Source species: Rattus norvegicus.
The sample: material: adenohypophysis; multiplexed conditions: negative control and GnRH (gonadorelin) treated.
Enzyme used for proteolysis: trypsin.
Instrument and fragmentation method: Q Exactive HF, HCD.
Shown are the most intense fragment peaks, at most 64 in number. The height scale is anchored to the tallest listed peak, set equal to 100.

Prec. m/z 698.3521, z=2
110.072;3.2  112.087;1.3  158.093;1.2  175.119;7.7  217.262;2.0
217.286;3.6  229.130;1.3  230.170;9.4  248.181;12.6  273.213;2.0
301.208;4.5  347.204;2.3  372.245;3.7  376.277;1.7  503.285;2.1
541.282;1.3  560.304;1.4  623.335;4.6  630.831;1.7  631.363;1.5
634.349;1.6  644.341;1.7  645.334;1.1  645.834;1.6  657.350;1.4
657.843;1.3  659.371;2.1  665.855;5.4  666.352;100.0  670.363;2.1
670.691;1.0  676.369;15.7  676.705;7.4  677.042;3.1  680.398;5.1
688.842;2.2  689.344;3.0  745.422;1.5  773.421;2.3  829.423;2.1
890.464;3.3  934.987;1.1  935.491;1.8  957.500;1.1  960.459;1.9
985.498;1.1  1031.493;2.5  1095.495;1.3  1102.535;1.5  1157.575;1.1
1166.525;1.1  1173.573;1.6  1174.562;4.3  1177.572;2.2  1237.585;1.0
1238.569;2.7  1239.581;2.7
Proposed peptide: [+229.1629]-AAMGVNM[+15.9949]ETAR [0.90]
Calculated monoisotopic mass: 1394.6849 Da
Error: +3.4 ppm
Peptide ends: one end was not made by the enzyme
Stretches of unproven order: M7-E8, T9-A10
Annotation:
110.072;3.2[n/a]  112.087;1.3[imm R-NH3]  158.093;1.2[y1-NH3]  175.119;7.7[y1]  217.262;2.0[n/a]
217.286;3.6[n/a]  229.130;1.3[y2-NH3]  230.170;9.4[cleaved tag]  248.181;12.6[n/a]  273.213;2.0[a1]
301.208;4.5[b1]  347.204;2.3[y3]  372.245;3.7[b2]  376.277;1.7[n/a]  503.285;2.1[b3]
541.282;1.3[n/a]  560.304;1.4[b4]  623.335;4.6[n/a]  630.831;1.7[n/a]  631.363;1.5[n/a]
634.349;1.6[n/a]  644.341;1.7[n/a]  645.334;1.1[n/a]  645.834;1.6[n/a]  657.350;1.4[n/a]
657.843;1.3[n/a]  659.371;2.1[b5]  665.855;5.4[n/a]  666.352;100.0[precursor-CH4SO^2+]  670.363;2.1[n/a]
670.691;1.0[n/a]  676.369;15.7[n/a]  676.705;7.4[n/a]  677.042;3.1[n/a]  680.398;5.1[n/a]
688.842;2.2[n/a]  689.344;3.0[precursor-H2O^2+]  745.422;1.5[a6]  773.421;2.3[b6]  829.423;2.1[y8-CH4SO]
890.464;3.3[n/a]  934.987;1.1[n/a]  935.491;1.8[n/a]  957.500;1.1[n/a]  960.459;1.9[y9-CH4SO]
985.498;1.1[b8-CH4SO]  1031.493;2.5[b8-H2O]  1095.495;1.3[y10]  1102.535;1.5[n/a]  1157.575;1.1[n/a]
1166.525;1.1[n/a]  1173.573;1.6[n/a]  1174.562;4.3[n/a]  1177.572;2.2[n/a]  1237.585;1.0[n/a]
1238.569;2.7[n/a]  1239.581;2.7[n/a]